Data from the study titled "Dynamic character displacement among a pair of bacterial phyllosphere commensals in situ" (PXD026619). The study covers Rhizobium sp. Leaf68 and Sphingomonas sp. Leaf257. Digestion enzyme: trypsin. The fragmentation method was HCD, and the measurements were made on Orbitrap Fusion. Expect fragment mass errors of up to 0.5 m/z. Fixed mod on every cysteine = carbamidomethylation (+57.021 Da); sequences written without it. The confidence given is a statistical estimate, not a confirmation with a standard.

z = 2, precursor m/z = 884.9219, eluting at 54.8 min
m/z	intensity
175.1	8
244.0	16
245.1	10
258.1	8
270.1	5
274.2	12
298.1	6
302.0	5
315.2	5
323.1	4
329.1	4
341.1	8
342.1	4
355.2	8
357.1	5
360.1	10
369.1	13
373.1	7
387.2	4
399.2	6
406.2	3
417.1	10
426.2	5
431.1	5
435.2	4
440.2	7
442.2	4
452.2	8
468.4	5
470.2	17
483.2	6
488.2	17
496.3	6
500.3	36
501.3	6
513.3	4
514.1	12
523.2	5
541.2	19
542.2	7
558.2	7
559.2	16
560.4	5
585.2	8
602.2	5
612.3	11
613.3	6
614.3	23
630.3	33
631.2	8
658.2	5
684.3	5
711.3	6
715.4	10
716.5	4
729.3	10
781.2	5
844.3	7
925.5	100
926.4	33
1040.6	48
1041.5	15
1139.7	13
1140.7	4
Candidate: AGDEDAAVDPLTNPEVR (0.99)
Modified residues: none
Calculated monoisotopic mass: 1767.8275 Da
Mass error: +1.0 ppm
Explained intensity: 70%
Cleavages seen: 12 of 16
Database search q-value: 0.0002
Protein match: Lipoprotein (N4G62_15235, A0ABU5LTX6)
Neutral mass: 1767.829 Da
Ion assignments: 175.1 [y1], 274.2 [y2], 500.3 [y4], 614.3 [y5], 715.4 [y6], 925.5 [y8], 1040.6 [y9], 1139.7 [y10], 244.0 [b3], 373.1 [b4], 488.2 [b5], 559.2 [b6], 630.3 [b7], 729.3 [b8], 844.3 [b9], 483.2 [y4-NH3], 355.2 [b4-H2O], 470.2 [b5-H2O], 541.2 [b6-H2O], 612.3 [b7-H2O], 711.3 [b8-H2O], 602.2 [a7], 501.3 [y4 13C], 560.4 [b6 13C], 631.2 [b7 13C], 716.5 [y6 13C], 926.4 [y8 13C], 1041.5 [y9 13C], 1140.7 [y10 13C]